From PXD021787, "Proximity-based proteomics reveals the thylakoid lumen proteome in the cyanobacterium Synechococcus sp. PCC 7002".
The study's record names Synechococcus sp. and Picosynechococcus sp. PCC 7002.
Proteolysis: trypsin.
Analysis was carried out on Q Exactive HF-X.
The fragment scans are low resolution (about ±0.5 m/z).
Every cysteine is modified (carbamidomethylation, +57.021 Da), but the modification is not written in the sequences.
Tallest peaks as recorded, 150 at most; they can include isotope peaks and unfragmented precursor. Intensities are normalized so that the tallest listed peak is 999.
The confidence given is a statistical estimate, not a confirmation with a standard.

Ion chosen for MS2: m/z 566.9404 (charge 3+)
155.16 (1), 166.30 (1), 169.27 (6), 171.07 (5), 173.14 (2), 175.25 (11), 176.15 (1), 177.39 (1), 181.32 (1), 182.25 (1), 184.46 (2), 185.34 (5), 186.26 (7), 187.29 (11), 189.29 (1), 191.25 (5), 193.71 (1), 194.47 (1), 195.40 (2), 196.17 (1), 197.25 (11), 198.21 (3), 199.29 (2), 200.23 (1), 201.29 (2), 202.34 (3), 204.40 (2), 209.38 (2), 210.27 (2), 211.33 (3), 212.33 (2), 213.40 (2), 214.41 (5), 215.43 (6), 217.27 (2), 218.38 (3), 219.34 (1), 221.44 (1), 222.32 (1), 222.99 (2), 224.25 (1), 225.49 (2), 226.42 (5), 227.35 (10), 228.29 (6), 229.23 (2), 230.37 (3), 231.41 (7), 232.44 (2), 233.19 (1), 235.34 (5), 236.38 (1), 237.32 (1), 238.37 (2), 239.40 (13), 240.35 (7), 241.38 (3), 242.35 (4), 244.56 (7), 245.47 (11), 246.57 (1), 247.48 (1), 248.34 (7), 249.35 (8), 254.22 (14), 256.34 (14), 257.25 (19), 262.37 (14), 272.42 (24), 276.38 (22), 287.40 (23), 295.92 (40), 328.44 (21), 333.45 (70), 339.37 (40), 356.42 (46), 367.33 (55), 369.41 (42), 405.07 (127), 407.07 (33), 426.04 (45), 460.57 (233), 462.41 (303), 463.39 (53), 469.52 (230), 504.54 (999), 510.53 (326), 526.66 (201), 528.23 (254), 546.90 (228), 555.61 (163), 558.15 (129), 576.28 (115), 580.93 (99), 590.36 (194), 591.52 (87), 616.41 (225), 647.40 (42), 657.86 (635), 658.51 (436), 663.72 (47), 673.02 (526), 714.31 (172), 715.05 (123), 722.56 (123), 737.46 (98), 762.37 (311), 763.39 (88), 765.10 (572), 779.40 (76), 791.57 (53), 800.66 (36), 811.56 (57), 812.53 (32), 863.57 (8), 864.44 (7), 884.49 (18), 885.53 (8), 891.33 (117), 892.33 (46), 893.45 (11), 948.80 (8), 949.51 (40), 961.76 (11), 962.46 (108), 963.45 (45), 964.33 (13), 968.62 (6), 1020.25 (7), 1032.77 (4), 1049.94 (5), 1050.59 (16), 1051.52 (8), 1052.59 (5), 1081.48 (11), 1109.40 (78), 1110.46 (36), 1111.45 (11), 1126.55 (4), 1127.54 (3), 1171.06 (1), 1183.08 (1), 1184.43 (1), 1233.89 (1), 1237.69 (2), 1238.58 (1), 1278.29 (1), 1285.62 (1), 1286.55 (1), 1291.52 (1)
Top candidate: VRFDEDEAFKEASR
Chance of being right: 0.99
Modifications: none
Error: -0.9 ppm
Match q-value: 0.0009
Precursor neutral mass: 1697.799 Da
Order not fixed by the main ion series: F3-E5, E11-R14
Fragment matches:
  295.92 y5++
  369.41 y6++
  405.07 y7++
  462.41 y4+
  463.39 y4+ 13C
  469.52 y8++
  526.66 y9++
  528.23 y13-H2O+++ or y13-NH3+++
  555.61 b9++
  590.36 y5+
  647.40 b5+
  722.56 y12++
  737.46 y6+
  762.37 b6+
  763.39 b6+ 13C
  800.66 y13++
  891.33 b7+
  892.33 b7+ 13C
  962.46 b8+
  963.45 b8+ 13C
  1109.40 b9+
  1110.46 b9+ 13C